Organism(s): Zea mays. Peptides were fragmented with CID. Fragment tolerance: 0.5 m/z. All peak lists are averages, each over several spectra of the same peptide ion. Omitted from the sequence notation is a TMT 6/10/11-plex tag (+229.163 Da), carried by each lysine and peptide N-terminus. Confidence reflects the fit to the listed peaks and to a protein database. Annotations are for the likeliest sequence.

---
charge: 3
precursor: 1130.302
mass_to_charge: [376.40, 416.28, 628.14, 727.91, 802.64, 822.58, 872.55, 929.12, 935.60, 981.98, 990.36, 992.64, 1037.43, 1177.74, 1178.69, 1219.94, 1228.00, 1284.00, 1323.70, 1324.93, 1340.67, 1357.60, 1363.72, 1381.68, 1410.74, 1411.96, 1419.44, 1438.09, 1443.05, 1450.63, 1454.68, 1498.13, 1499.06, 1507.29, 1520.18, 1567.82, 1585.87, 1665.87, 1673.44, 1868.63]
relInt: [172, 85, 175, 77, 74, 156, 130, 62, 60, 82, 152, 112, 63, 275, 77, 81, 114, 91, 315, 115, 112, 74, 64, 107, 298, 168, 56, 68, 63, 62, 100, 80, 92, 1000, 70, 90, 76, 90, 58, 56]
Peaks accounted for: 376.40 -> y(1) +K | 822.58 -> y(5) | 935.60 -> y(6) +L | 992.64 -> y(7) +G | 1177.74 -> y(9) +GQ | 1340.67 -> y(10) +Y | 1454.68 -> y(11) +N | 727.91 -> y(11)(2+) | 1567.82 -> y(12) +L | 990.36 -> y(17)(2+) | 1381.68 -> y(25)(2+) | 1438.09 -> y(26)(2+) +L | 416.28 -> b(2) +GE | 628.14 -> b(4) +VL | 872.55 -> b(6) +PF | 1323.70 -> b(11) | 1410.74 -> b(12) +S | 1665.87 -> b(15) +PSA | 1228.00 -> b(23)(2+) | 1284.00 -> b(24)(2+) +L | 1357.60 -> b(25)(2+) +F | 1450.63 -> b(27)(2+) +EG | 1507.29 -> b(28)(2+) +L | 1498.13 -> b(28)-18(2+) | 1178.69 -> y(9) iso1
Shortlist:
1. GEVLPFGPIALSPSAGVLNYGQGLFEGLK: 0.99
Mods: only the fixed ones
Formula: C153[13C]8H252N34[15N]2O43
Monoisotopic mass: 3387.8848 Da